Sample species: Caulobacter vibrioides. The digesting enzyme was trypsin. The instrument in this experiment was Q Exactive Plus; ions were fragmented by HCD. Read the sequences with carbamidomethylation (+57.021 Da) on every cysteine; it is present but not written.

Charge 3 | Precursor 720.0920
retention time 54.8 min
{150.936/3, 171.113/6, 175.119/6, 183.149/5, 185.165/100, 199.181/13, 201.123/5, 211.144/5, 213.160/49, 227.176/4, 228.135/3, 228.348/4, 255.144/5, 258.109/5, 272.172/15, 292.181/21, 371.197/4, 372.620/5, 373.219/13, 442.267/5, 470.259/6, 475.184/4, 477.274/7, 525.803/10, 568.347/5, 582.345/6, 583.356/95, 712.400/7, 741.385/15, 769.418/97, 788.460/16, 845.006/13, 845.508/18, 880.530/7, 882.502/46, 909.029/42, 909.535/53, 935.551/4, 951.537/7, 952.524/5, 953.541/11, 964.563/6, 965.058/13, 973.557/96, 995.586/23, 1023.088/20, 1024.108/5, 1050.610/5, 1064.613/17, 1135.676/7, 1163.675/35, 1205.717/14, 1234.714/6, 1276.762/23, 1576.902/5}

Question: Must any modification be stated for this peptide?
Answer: None.

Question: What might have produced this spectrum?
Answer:
1. IVEGAIVRDPILIGEPITPR (very strong)

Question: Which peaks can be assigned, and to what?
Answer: 171.113 = internal IG, 175.119 = y1, 183.149 = internal PI-28, 185.165 = a2, 199.181 = internal IL-28, 211.144 = internal PI, 213.160 = b2, 227.176 = internal IL, 255.144 = y2-17, 258.109 = internal EGA, 272.172 = y2, 292.181 = y5(2+), 373.219 = y3, 442.267 = a5, 470.259 = b5, 477.274 = b9(2+), 525.803 = b10(2+), 582.345 = b11(2+), 712.400 = y6, 769.418 = y7, 788.460 = b15(2+), 845.006 = y15(2+), 845.508 = y15(2+) iso1, 880.530 = y16(2+), 882.502 = y8, 909.029 = y17(2+), 909.535 = y17(2+) iso1, 935.551 = b18-17(2+), 953.541 = b9, 964.563 = y18-18(2+), 965.058 = y18-17(2+), 973.557 = y18(2+), 995.586 = y9, 1023.088 = y19(2+), 1135.676 = a11, 1163.675 = b11, 1205.717 = y11, 1276.762 = b12

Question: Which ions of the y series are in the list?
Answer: y1, y2, y3, y5, y6, y7, y8, y9, y11, y15, y16, y17, y18 and y19.